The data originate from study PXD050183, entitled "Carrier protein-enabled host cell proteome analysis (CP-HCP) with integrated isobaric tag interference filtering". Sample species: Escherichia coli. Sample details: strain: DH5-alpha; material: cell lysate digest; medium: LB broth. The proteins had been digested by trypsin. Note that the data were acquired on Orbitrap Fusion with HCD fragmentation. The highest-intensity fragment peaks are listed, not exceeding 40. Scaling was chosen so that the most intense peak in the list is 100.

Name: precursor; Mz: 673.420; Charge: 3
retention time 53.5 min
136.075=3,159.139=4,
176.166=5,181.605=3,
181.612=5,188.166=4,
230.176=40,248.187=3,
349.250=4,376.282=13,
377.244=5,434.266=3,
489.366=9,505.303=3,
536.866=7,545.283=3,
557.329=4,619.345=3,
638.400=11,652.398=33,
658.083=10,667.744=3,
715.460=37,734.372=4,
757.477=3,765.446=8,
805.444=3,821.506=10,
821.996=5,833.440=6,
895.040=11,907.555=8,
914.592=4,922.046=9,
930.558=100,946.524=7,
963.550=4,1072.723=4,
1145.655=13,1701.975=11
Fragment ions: a1 = 349.250, y1 = 376.282, b1 = 377.244, b2 = 434.266, y2 = 489.366, b3 = 505.303, y5^2 = 536.866, b4 = 619.345, b8^2 = 652.398, precursor-NH3^3 = 667.744, y4 = 715.460, b5 = 734.372, y9^2 = 757.477, b10^2 = 765.446, a6 = 805.444, y11^2 = 821.506, b11^2 = 821.996, b6 = 833.440, b7 = 946.524, y5 = 1072.723
Sequence: [+229.1629]-FGANS[+27.9949]VLK[+229.1629]PEIK[+229.1629]
Probability: 0.90
PTMs: a TMT 6/10/11-plex tag on the N-terminus, formylation on S5, a TMT 6/10/11-plex tag on K8 and a TMT 6/10/11-plex tag on K12
Formula: C85[13C]12H159N18[15N]3O24
Organism: Escherichia coli
Observed mass: 2017.238 Da